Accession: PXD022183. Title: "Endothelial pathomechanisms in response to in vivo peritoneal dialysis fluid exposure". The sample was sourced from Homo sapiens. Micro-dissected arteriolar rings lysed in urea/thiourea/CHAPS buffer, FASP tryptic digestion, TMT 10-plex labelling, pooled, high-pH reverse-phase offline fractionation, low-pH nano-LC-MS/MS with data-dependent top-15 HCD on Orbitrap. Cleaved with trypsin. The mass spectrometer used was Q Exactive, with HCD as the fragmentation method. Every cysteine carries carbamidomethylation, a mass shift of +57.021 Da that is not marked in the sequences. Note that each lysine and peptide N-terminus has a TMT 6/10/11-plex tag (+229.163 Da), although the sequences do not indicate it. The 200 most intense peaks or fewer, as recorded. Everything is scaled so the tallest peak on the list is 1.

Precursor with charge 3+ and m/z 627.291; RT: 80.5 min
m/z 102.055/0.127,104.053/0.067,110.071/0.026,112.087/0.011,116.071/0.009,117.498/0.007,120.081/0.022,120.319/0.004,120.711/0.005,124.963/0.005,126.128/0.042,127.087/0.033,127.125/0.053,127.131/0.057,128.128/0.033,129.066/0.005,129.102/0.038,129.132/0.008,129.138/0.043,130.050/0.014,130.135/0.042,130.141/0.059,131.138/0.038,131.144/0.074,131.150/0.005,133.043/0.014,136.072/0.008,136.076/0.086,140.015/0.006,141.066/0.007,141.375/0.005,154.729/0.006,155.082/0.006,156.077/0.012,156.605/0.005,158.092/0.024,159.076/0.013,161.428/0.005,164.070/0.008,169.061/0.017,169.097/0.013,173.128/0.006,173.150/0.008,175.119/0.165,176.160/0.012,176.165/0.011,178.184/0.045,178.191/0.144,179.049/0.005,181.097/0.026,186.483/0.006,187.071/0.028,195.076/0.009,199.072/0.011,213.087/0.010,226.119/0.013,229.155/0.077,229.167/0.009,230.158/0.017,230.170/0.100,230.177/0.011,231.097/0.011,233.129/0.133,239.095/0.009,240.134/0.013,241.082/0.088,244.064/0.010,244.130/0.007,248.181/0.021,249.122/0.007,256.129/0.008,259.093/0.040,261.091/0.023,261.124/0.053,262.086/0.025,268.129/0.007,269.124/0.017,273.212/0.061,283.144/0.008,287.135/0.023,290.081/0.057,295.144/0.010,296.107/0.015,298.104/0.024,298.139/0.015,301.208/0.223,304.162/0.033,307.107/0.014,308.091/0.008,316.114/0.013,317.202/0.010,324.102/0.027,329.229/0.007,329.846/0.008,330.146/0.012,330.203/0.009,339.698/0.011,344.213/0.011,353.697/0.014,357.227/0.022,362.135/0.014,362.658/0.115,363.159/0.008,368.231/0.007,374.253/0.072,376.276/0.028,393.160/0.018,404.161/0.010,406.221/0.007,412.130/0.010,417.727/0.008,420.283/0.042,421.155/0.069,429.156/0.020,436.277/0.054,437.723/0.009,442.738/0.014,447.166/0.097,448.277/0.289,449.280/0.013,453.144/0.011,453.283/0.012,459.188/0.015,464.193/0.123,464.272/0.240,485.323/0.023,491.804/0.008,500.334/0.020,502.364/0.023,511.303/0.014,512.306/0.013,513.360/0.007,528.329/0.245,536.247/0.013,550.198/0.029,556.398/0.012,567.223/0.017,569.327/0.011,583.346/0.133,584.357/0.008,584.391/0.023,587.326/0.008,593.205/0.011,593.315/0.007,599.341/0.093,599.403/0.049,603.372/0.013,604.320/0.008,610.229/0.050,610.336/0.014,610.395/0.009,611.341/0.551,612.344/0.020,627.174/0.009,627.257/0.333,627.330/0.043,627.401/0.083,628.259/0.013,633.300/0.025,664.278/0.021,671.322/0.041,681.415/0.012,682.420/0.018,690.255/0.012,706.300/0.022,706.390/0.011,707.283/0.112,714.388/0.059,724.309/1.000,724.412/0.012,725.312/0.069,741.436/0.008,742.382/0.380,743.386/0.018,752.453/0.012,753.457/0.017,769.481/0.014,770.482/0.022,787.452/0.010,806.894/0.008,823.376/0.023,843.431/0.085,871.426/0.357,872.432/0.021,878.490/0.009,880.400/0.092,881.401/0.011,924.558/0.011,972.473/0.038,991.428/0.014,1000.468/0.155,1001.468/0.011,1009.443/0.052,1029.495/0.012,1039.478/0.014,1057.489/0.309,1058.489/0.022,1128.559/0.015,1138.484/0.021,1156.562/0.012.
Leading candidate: AFYMEEGVPYCER [0.99]
Molecular formula: C81[13C]4H123N18[15N]O25S2 | Monoisotopic mass: 1878.8483 Da | Matched intensity: 69% | Cleavages seen: 11 of 12 | From protein: PDZ and LIM domain protein 7 (PDLIM7, Q9NR12) | Order taken from the database: P9-Y10
What each peak is: 724.309 (y5), 611.341 (b3), 742.382 (b4), 871.426 (b5), 1057.489 (b7), 448.277 (b2), 301.208 (b1), 175.119 (y1), 1000.468 (b6), 233.129 (internal PY-CO), 583.346 (a3), 102.055 (imm(E)), 464.193 (y3), 362.658 (y5^2+), 707.283 (y5-NH3), 230.170 (intact tag), 447.166 (y3-NH3), 880.400 (y7), 241.082 (internal EE-H2O), 136.076 (imm(Y)), 843.431 (a5), 131.144 (reporter), 421.155 (internal PYC), 725.312 (y5 M+1), 104.053 (imm(M)), 273.212 (a1), 714.388 (a4), 130.141 (reporter), 290.081 (internal CE), 127.131 (reporter), 127.125 (reporter), 261.124 (internal PY), 1009.443 (y8), 610.229 (y4-NH3), 129.138 (reporter), 130.135 (reporter), 126.128 (reporter), 420.283 (a2), 259.093 (internal EE), 131.138 (reporter), 972.473 (a6), 304.162 (y2), 128.128 (reporter), 550.198 (internal PYCE), 187.071 (internal EG), 324.102 (internal YC), 262.086 (internal CE-CO), 158.092 (y1-NH3), 298.104 (internal EEG-H2O), 261.091 (internal ME), 823.376 (y6), 287.135 (y2-NH3), 120.081 (imm(F)), 706.300 (y5-H2O), 1058.489 (b7 M+1), 1138.484 (y9), 872.432 (b5 M+1), 612.344 (b3 M+1), 743.386 (b4 M+1), 169.061 (internal EG-H2O), 1128.559 (a8), 296.107 (internal YC-CO), 1039.478 (b7-H2O), 991.428 (y8-H2O), 133.043 (imm(C(cam))), 316.114 (internal EEG), 449.280 (b2 M+1), 159.076 (internal EG-CO), 1029.495 (a7), 1156.562 (b8), 1001.468 (b6 M+1), 881.401 (y7 M+1), 453.144 (internal YCE), 231.097 (internal EE-CO), 112.087 (imm(R-NH3)), 129.132 (reporter), 363.159 (y5^2+ M+1), 131.150 (reporter)